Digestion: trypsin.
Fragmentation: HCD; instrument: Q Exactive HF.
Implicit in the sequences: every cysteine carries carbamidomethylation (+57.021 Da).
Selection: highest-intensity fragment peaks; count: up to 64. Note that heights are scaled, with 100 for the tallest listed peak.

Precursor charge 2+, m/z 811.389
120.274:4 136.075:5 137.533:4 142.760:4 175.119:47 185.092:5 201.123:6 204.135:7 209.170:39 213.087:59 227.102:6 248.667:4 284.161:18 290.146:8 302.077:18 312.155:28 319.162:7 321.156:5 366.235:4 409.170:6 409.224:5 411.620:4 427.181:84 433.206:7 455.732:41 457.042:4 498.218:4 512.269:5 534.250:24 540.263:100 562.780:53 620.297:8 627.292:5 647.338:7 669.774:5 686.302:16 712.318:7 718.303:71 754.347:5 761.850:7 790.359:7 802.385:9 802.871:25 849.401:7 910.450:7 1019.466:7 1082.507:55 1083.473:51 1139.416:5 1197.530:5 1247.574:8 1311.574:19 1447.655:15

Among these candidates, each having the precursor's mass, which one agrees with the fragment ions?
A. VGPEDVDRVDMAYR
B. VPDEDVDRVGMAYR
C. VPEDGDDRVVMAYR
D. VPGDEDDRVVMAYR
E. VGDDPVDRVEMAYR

Final answer: A, VGPEDVDRVDMAYR.

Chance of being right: 99%
Peak identities: 175.119 [y1 +R] | 409.224 [y3 +AY] | 540.263 [y4 +M] | 754.347 [y6 +VD] | 910.450 [y7 +R] | 455.732 [y7^2] | 562.780 [y9^2 +VD] | 620.297 [y10^2 +D] | 761.850 [y13^2 +GPE] | 498.218 [b5] | 712.318 [b7 +VD] | 1082.507 [b10 +RVD] | 1447.655 [b13 +MAY] | 321.156 [y2-17] | 802.385 [parent-18^2] | 802.871 [parent-17^2] | 227.102 [internal PE] | 136.075 [Imm-Y]